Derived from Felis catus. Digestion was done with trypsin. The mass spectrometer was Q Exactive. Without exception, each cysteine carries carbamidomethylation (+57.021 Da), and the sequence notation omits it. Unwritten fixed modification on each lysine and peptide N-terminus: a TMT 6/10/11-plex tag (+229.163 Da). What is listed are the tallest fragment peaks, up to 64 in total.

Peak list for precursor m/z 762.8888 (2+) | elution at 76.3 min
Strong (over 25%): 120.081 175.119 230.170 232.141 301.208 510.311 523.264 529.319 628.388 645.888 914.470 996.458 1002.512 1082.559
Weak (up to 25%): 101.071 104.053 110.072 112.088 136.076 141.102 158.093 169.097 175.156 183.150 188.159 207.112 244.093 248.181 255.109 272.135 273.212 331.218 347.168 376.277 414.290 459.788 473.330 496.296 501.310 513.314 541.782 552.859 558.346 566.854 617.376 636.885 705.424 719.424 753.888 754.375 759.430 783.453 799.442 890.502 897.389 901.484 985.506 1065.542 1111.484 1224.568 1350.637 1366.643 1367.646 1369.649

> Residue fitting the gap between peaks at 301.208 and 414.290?
The residue mass of leucine or isoleucine (L/I) is 113.084, which matches the gap of 113.082.

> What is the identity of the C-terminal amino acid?
Arginine, written R.

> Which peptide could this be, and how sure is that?
1) ALDVMQDSFNR | 0.99

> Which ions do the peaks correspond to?
immonium Q (101.071); immonium M (104.053); immonium R-NH3 (112.088); immonium F (120.081); y1-NH3 (158.093); y1 (175.119); cleaved tag (230.170); internal-QD (244.093); y2-NH3 (272.135); a1 (273.212); b1 (301.208); b2 (414.290); y4 (523.264); b3 (529.319); b4 (628.388); p-H2O^2+ (753.888); p-NH3^2+ (754.375); b5 (759.430); y7 (897.389); y8 (996.458); b7 (1002.512); y9 (1111.484); y10 (1224.568)

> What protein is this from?
Clusterin (CLU, A0ABI7ZKA1), residues 182 to 192.